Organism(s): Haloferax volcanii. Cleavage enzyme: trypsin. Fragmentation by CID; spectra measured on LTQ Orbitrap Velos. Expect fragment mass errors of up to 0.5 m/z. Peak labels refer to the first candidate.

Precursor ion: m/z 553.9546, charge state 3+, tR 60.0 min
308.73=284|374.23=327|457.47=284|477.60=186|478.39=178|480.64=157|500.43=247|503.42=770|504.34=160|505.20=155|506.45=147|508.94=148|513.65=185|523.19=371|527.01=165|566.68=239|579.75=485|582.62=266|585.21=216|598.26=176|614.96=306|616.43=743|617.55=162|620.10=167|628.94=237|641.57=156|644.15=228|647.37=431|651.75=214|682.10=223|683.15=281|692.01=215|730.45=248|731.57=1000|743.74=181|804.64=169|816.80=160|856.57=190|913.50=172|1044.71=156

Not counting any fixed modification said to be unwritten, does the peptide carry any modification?
Nope.

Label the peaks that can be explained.
- 374.23: y3
- 503.42: y4
- 616.43: y5
- 308.73: y5++
- 804.64: y7
- 731.57: y13++
- 856.57: b8
- 913.50: b9
- 457.47: b9++
- 1044.71: b10
- 523.19: b10++
- 579.75: b11++
- 644.15: b12++
- 743.74: b14++
- 730.45: y6-NH3
- 504.34: y4 isotope
- 617.55: y5 isotope

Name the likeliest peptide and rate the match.
VVGRDISEGMLEQAR
Assignment confidence: almost certain
Also possible: none

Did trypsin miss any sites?
Number missed: 1, directly after R4.

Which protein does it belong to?
Methyltransferase domain-containing protein (FQA18_15395, A0A558G7Q5), residues 68 to 82.

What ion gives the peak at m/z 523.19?
At m/z 523.19 the ion is b10++, which denotes the first 10 residues (VVGRDISEGM), charge 2+.

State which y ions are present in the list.
y3, y4, y5, y7 and y13.